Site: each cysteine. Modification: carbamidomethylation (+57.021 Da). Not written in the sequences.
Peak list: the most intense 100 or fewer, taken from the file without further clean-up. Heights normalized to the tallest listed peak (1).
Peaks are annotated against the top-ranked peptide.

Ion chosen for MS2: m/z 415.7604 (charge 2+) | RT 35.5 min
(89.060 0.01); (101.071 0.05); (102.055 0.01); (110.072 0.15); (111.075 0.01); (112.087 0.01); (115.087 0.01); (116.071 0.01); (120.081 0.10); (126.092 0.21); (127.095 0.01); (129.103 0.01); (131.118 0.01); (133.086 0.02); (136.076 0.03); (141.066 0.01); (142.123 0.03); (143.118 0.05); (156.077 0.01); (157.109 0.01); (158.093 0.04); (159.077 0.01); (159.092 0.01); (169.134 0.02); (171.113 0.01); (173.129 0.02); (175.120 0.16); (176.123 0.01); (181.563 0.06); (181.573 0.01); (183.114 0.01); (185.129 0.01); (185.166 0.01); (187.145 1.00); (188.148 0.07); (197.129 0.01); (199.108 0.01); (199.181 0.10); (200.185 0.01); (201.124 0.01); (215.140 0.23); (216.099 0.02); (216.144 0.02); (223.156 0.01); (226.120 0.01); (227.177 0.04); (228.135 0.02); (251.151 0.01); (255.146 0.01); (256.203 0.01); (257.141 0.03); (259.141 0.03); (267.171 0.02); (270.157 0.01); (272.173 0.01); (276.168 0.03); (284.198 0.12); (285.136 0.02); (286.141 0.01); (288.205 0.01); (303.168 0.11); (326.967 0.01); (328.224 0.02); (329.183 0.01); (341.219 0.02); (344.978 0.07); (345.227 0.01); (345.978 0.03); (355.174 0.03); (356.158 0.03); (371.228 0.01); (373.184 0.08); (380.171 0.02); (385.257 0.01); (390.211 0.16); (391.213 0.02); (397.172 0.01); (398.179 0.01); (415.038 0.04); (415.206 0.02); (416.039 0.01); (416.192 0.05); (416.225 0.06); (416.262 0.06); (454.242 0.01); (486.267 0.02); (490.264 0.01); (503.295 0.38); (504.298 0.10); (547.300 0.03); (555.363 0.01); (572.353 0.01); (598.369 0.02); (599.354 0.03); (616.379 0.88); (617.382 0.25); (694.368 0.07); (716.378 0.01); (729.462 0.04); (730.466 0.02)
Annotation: 175.120 -> y1, 276.168 -> y2, 390.211 -> y3, 503.295 -> y4, 616.379 -> y5, 729.462 -> y6, 215.140 -> b2, 328.224 -> b3, 157.109 -> y1-H2O, 158.093 -> y1-NH3, 259.141 -> y2-NH3, 373.184 -> y3-NH3, 486.267 -> y4-NH3, 598.369 -> y5-H2O, 599.354 -> y5-NH3, 197.129 -> b2-H2O, 187.145 -> a2, 199.181 -> internal LL-CO, 216.099 -> internal NT, 227.177 -> internal LL, 228.135 -> internal IN, 329.183 -> internal INT, 341.219 -> internal LIN, 112.087 -> imm R-NH3, 176.123 -> y1 13C, 188.148 -> a2 13C, 200.185 -> internal LL-CO 13C, 216.144 -> b2 13C, 391.213 -> y3 13C, 504.298 -> y4 13C, 617.382 -> y5 13C, 730.466 -> y6 13C
Possible identities:
- TLLINTR | 85%
- TLLLNTR | 15%
Molecular formula: C36H67N11O11
Monoisotopic mass: 829.5022 Da
Share of listed intensity explained: 66%
Bonds covered: 6 of 6
Precursor neutral mass: 829.506 Da

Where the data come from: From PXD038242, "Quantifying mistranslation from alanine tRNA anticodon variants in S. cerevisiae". The biological material was derived from Saccharomyces cerevisiae. The study measures how much alanine is wrongly incorporated into yeast proteins when cells express one of 57 alanine tRNAs with altered anticodons. Each strain carries a single-copy plasmid with one tRNA variant under doxycycline induction, and the proteome is analysed by LC-MS/MS to detect substitutions of the codon-specified amino acid by alanine. Recorded for this sample: material: cells; medium: medium lacking leucine and uracil. Digestion enzyme: trypsin. Peptides were fragmented with HCD and the spectra were recorded on Orbitrap Eclipse.